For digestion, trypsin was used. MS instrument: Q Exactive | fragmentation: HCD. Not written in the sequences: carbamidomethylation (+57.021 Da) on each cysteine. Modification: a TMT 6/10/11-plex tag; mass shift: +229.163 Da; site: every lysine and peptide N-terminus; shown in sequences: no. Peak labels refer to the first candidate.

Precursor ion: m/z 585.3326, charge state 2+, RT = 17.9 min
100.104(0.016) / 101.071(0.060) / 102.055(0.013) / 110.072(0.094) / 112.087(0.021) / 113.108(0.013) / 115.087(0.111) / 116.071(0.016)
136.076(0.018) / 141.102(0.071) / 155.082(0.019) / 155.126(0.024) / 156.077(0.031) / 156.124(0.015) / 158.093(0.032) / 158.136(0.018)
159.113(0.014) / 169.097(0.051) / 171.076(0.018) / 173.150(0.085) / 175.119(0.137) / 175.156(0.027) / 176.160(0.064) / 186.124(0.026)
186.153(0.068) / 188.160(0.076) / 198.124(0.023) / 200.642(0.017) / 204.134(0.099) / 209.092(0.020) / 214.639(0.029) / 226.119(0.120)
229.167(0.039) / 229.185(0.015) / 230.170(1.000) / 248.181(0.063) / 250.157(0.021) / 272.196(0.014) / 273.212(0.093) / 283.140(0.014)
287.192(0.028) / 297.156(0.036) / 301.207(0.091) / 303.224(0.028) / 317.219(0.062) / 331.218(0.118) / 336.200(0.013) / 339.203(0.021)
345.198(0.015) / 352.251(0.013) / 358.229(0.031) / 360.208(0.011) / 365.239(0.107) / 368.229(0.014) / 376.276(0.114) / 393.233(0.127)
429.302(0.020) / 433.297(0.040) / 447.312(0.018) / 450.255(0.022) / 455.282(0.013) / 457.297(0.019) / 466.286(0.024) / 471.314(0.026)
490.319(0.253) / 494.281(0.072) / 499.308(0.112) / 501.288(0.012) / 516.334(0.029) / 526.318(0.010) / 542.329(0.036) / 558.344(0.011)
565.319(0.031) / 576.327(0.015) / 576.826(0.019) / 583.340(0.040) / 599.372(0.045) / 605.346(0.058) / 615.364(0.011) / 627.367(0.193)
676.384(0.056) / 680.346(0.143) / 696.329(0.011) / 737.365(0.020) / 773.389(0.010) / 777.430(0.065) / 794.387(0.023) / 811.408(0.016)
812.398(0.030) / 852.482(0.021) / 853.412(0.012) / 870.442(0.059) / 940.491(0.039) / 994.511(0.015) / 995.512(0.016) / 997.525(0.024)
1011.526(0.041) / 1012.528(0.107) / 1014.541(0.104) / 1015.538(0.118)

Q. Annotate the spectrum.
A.
- 376.28: y1 +K
- 433.30: y2 +G
- 490.32: y3 +G
- 605.35: y4 +D
- 676.38: y5 +A
- 777.43: y6 +T
- 393.23: b1 +Y
- 494.28: b2 +T
- 565.32: b3 +A
- 680.35: b4 +D
- 737.37: b5 +G
- 794.39: b6 +G
- 365.24: a1
- 466.29: a2
- 576.33: p-18^2+
- 136.08: immonium Y
- 230.17: tag ion
- 576.83: p-18^2+ 13C

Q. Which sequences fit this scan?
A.
1. YTADGGK (0.99)

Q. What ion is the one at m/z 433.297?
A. The peak at m/z 433.297 comes from y2, that is, the last 2 residues (GK), charge 1+.

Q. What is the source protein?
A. Lipocalin-1 (LCN1, P31025), residues 95 to 101.